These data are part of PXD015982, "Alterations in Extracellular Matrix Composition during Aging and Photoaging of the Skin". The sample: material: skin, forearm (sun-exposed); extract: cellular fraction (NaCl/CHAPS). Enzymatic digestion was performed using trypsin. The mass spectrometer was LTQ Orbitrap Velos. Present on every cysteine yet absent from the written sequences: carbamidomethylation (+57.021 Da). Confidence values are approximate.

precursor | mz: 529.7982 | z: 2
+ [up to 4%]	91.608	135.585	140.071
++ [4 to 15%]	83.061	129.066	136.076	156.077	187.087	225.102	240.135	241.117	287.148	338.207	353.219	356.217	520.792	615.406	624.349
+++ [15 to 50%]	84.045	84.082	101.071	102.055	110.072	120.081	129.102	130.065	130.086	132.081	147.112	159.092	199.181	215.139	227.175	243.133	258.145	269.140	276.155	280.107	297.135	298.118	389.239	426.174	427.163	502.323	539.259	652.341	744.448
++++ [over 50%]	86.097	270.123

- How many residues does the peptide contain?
  8 residues in total.

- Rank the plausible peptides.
  #1 QWELLLEK | 0.99

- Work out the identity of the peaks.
  147.112 [y1] | 276.155 [y2] | 389.239 [y3] | 502.323 [y4] | 615.406 [y5] | 744.448 [y6] | 129.102 [y1-18] | 130.086 [y1-17] | 258.145 [y2-18] | 297.135 [b2-18] | 298.118 [b2-17] | 426.174 [b3-18] | 427.163 [b3-17] | 539.259 [b4-18] | 652.341 [b5-18] | 101.071 [a1] | 287.148 [a2] | 520.792 [precursor-18(2+)] | 199.181 [internal LL-28] | 215.139 [internal EL-28] | 227.175 [internal LL] | 243.133 [internal EL] | 338.207 [internal ELL-18] | 356.217 [internal ELL] | 84.045 [immonium E-18] | 84.082 [immonium K-17] | 86.097 [immonium L/I] | 102.055 [immonium E] | 159.092 [immonium W]

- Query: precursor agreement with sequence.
  Calc. m/z 529.7977, error +1.0 ppm.

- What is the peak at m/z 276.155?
  The peak at m/z 276.155 comes from y2, that is, the last 2 residues (EK), charge 1+.